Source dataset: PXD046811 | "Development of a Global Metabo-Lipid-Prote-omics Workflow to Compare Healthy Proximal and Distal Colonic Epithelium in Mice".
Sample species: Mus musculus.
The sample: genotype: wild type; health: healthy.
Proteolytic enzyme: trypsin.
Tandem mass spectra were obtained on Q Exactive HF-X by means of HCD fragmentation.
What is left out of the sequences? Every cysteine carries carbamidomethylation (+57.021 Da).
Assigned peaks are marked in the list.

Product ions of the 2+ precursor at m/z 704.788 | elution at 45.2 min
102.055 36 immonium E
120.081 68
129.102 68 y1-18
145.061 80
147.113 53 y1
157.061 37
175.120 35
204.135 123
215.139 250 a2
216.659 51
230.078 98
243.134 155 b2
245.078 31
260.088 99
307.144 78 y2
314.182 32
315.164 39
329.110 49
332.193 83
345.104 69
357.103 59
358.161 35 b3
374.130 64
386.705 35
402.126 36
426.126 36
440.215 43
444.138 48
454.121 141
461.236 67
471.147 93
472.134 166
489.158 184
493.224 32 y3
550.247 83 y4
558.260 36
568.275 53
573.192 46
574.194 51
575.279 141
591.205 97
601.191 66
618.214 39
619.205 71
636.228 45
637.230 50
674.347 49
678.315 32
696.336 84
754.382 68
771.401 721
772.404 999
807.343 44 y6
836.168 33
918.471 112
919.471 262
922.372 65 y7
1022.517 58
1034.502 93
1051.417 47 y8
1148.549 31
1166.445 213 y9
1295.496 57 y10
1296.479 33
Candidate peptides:
#1 IEDEDEQGWCK, probability 0.99
Chemical formula: C58H85N15O24S
Calculated mass: 1407.5613 Da
Explained intensity: 19%
Cleavages seen: 9 of 10
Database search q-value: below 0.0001
Species: Mus musculus
Stretches of unproven order: E6-Q7
Probable second peptide in the scan: SGDNDFPVNEQGK, charge 2, m/z 703.81; its peaks: b2 145.061, y2 204.135, b3 260.088, y3 332.193, b4 374.130, y4 461.236, b5 489.158, y5 575.279, b6 636.228, y6 674.347, y7 771.401, y8 918.471